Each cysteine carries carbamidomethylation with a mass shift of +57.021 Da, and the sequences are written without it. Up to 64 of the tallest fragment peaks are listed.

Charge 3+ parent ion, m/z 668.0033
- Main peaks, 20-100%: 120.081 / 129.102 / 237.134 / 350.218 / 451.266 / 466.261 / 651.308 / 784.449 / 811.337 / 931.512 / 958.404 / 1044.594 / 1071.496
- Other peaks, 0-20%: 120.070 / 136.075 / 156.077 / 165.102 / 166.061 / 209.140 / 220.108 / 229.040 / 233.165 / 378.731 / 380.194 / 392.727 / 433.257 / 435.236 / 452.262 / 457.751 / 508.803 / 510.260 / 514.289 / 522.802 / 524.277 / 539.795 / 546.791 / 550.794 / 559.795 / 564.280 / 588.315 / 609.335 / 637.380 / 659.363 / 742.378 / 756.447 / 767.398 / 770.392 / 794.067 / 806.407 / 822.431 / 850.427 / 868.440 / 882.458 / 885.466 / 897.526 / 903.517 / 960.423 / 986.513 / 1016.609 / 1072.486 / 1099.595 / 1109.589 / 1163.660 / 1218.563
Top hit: KRPPSAFFLFCSEYRP
Estimated confidence: 0.99
Calculated mass: 2000.9931 Da
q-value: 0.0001
Protein match: High mobility group protein B1 (HMGB1, P09429)
Protein positions: 96-111
Organism: Homo sapiens
Order not fixed by the main ion series: K1-A6, Y14-P16
Assignments: 120.081 = imm F, 958.404 = y7, 811.337 = y6, 651.308 = y5, 784.449 = b7, 931.512 = b8, 1071.496 = y8, 466.261 = b8(2+), 1044.594 = b9, 522.802 = b9(2+), 1016.609 = a9, 637.380 = b6, 903.517 = a8, 514.289 = b9-17(2+), 756.447 = a7, 435.236 = y3, 392.727 = b7(2+), 1218.563 = y9, 457.751 = b8-17(2+), 564.280 = y4, 136.075 = imm Y

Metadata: Sample: Homo sapiens. Conditions of this sample: material: frontal cortex; clinical group: Alzheimer's disease. Protein digestion was performed with Lys-N. Measured on Orbitrap Eclipse (HCD).